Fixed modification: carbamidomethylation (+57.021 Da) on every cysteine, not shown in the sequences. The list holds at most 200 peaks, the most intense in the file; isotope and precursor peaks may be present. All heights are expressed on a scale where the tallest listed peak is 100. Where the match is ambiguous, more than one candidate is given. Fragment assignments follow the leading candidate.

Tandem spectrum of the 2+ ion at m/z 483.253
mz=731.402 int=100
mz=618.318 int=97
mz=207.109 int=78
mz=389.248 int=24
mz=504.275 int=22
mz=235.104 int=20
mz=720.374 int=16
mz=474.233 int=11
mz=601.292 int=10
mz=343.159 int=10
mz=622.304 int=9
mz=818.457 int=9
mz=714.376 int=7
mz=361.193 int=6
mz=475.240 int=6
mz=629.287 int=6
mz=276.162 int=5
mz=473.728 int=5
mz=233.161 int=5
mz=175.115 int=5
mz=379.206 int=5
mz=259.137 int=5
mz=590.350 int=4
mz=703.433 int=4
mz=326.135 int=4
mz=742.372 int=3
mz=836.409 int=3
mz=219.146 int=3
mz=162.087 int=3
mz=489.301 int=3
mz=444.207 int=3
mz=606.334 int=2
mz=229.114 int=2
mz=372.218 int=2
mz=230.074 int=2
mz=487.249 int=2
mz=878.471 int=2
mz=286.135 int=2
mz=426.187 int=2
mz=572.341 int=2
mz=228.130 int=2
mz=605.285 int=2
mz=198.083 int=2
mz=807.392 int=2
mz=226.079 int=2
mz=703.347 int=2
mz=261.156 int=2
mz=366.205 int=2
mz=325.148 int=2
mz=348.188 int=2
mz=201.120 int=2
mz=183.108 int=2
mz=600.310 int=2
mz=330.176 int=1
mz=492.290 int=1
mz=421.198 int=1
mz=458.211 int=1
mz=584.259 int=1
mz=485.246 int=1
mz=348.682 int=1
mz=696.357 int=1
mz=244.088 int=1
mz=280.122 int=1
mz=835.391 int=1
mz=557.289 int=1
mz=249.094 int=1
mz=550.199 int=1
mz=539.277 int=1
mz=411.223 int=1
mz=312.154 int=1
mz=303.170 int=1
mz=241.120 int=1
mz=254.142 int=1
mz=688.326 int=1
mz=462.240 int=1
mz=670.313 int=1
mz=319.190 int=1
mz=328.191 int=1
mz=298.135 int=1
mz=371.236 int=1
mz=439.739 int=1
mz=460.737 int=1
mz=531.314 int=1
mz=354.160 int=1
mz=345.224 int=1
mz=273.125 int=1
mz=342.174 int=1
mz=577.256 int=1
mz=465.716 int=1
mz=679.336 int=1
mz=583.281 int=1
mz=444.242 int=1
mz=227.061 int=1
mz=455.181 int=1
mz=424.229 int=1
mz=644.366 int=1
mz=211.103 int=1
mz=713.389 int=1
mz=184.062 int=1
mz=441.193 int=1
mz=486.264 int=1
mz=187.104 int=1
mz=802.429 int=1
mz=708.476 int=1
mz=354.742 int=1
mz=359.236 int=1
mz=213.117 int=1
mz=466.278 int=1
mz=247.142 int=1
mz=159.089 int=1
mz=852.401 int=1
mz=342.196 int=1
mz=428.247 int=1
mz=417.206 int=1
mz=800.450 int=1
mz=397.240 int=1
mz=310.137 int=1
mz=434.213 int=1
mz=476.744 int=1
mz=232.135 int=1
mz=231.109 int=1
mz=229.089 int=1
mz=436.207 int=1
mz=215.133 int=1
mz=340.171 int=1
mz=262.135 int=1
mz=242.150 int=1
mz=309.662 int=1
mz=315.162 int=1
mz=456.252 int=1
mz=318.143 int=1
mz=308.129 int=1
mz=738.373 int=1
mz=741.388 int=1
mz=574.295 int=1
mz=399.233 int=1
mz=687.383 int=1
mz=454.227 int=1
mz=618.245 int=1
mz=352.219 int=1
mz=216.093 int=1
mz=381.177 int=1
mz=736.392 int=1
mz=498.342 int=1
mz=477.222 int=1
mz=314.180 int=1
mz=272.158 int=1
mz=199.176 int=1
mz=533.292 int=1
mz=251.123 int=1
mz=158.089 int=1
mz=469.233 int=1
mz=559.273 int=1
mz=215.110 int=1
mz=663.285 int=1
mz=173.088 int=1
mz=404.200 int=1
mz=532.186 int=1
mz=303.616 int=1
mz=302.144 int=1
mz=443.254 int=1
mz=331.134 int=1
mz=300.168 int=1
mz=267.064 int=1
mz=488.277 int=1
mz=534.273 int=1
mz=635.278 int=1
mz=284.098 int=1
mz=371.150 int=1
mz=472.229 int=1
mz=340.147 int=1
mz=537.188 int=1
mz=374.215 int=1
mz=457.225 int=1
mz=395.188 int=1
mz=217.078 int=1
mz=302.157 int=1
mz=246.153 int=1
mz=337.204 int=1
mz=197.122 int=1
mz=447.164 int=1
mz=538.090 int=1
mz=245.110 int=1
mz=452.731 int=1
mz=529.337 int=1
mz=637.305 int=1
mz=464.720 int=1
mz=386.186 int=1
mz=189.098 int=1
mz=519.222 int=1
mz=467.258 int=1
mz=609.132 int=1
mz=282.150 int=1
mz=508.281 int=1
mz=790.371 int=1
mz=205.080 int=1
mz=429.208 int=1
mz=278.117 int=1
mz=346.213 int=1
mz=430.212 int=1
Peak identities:
175.115 y1+ +R
276.162 y2+ +T
389.248 y3+ +L
504.275 y4+ +D
618.318 y5+ +N
309.662 y5++
731.402 y6+ +L
366.205 y6++
878.471 y7+ +F
439.739 y7++
235.104 b2+ +SF
348.188 b3+ +L
462.240 b4+ +N
577.256 b5+ +D
158.089 y1-NH3+
259.137 y2-NH3+
371.236 y3-H2O+
372.218 y3-NH3+
486.264 y4-H2O+
487.249 y4-NH3+
600.310 y5-H2O+
601.292 y5-NH3+
713.389 y6-H2O+
714.376 y6-NH3+
330.176 b3-H2O+
207.109 a2+
230.074 int. ND
261.156 int. FL
343.159 int. LND
444.207 int. NDLT
Sequences that fit: {"SFLNDLTR": "99%"}
Chemical formula: C42H68N12O14
Theoretical neutral mass: 964.4978 Da
Bond coverage: 7 of 7
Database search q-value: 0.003
From protein: Major capsid protein (gp32, A9J7B7)
Location: 2-9

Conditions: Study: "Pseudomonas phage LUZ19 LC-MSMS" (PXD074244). Material from Pseudomonas phage LUZ19 was analysed. The peptides result from digestion with trypsin. The instrument used was impact II.